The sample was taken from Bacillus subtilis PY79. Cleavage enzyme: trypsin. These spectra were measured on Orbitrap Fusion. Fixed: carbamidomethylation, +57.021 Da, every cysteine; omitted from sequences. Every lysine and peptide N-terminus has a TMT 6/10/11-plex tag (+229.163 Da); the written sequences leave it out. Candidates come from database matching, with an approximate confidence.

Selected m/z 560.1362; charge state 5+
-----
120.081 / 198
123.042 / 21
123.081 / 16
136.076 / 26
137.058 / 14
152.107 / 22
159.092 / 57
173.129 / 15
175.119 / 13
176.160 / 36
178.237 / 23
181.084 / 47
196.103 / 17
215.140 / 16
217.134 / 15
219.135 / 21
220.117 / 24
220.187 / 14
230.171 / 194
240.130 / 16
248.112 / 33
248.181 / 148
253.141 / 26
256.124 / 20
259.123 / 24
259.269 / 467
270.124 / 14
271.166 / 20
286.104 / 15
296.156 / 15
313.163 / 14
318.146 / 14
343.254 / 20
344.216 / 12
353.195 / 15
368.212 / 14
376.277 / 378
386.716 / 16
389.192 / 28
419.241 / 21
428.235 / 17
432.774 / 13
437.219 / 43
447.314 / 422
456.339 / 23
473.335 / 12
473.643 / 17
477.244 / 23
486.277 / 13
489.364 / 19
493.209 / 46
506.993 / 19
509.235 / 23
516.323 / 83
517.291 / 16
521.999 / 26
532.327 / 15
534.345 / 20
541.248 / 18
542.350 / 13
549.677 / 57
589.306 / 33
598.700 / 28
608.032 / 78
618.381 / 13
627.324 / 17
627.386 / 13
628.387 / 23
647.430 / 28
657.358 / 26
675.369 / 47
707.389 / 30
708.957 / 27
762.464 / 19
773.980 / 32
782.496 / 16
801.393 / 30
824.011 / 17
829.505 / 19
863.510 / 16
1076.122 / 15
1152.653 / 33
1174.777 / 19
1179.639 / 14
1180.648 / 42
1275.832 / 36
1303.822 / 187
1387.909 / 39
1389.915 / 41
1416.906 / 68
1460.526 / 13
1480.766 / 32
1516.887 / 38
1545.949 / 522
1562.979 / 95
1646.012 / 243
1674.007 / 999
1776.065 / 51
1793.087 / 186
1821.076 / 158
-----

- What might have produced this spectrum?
  KTKEEIEQFLTDSLAK
Chance of being right: 0.99

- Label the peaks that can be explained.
  120.081 → F immonium
215.140 → internal-LT
230.171 → intact tag
376.277 → y1
447.314 → y2
647.430 → y4
708.957 → b6^2
762.464 → y5
863.510 → y6
1174.777 → b4
1275.832 → a5
1303.822 → b5
1416.906 → b6
1545.949 → b7
1646.012 → a8
1674.007 → b8
1793.087 → a9
1821.076 → b9

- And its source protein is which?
  Thioredoxin-like protein YtpP (ytpP, O34357), residues 91 to 106.

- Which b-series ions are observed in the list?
  b4, b5, b6, b7, b8 and b9.